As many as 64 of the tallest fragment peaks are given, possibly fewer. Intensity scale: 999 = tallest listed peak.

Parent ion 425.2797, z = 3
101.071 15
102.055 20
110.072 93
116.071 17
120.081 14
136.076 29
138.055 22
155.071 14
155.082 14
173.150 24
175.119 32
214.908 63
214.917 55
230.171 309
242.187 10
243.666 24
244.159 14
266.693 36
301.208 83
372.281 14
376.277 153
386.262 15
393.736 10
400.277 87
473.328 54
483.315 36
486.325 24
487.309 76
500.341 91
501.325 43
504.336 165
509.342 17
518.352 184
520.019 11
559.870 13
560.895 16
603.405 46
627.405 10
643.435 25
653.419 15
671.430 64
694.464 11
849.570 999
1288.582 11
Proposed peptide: [TMT6plex]-AVSAIVQK[TMT6plex]
Probability correct: 0.99
Not ruled out: nothing close
Theoretical neutral mass: 1272.8171 Da; Error: +0.1 ppm; Explained intensity: 35%; Cleavages seen: 6 of 7; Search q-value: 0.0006; From protein: RNA-binding protein Nova-2 (NOVA2, Q9UNW9); Location: 192-199; Protein's organism: Homo sapiens
Ions assigned: Q immonium (101.071); intact tag (230.171); y2-NH3++ (244.159); b1 (301.208); a2 (372.281); y1 (376.277); b2 (400.277); y2-H2O (486.325); b3 (487.309); y2 (504.336); y3 (603.405); a5 (643.435); b5-H2O (653.419); b5 (671.430)

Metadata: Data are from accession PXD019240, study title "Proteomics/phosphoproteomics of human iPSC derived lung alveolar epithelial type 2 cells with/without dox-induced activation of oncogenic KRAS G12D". Sample species: Homo sapiens. Sample details: strain: iPSC line with NKX2-1 GFP and SFTPC tdTomato reporters; material: iPSC-derived alveolar epithelial type 2 cells; genotype: doxycycline-inducible KRAS G12D in AAVS1; extract: whole proteome; tmt mix: doxycycline vs vehicle. Proteins were cut into peptides with trypsin. The data come from Q Exactive HF-X. Fragments with a clear isotope pattern were recalculated as singly charged ions.